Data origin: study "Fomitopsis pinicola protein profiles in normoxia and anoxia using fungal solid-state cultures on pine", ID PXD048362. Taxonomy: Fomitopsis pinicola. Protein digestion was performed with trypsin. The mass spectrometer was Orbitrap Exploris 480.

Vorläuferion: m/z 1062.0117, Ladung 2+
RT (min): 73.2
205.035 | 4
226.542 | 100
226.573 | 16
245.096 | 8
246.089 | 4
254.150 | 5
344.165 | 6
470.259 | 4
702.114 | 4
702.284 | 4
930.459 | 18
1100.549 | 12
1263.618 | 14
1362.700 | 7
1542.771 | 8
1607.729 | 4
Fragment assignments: 930.459 [y8]; 1263.618 [y11]; 1100.549 [y10]; 1542.771 [y14-CH4SO]; 1362.700 [y12]; 344.165 [internal-PM(ox)V]; 254.150 [b3-H2O]
Interpretation: ATVMNPM(ox)VYGLPTEEEIGR 30% or ATVM(ox)NPMVYGLPTEEEIGR 25% or something else 45%